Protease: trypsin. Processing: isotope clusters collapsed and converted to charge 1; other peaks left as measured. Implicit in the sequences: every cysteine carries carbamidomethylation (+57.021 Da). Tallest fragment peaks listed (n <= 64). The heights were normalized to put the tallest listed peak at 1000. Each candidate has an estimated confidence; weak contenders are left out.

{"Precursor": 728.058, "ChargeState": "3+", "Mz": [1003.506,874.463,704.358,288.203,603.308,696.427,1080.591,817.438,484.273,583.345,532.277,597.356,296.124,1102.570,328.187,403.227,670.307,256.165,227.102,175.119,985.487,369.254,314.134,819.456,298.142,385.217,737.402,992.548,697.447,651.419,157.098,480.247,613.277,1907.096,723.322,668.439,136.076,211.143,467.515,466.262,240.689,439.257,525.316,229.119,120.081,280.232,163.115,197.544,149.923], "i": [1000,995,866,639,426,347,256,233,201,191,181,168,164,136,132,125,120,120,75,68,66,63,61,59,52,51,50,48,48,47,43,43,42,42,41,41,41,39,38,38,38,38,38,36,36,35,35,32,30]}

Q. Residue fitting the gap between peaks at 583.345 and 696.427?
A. The gap equals 113.082 and corresponds to leucine or isoleucine (L/I), which has a residue mass of 113.084.

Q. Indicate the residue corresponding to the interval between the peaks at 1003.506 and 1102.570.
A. The residue matching the gap of 99.064 is valine (V), residue mass 99.068.

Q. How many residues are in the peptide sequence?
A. A total of 21 residues.

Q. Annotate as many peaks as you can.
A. 175.12 y1 | 288.20 y2 | 403.23 y3 | 532.28 y4 | 603.31 y5 | 704.36 y6 | 817.44 y7 | 874.46 y8 | 1003.51 y9 | 1102.57 y10 | 157.10 b2 | 256.17 b3 | 369.25 b4 | 484.27 b5 | 583.35 b6 | 696.43 b7 | 1080.59 b11 | 385.22 y3-18 | 985.49 y9-18 | 466.26 b5-18 | 211.14 internal LP | 227.10 internal PE | 229.12 internal LD | 296.12 internal PES-18 | 314.13 internal PES | 328.19 internal VLD | 439.26 internal VLPE | 613.28 internal PESAVE

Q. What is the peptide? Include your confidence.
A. VGVLDVLPESAVEGLTAEDLR (prob. 0.99)

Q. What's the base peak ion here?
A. The peak at m/z 1003.506 belongs to y9, i.e. the last 9 residues (EGLTAEDLR), charge 1+.

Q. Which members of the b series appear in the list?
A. b2, b3, b4, b5, b6, b7 and b11.

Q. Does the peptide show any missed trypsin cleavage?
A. No missed cleavages.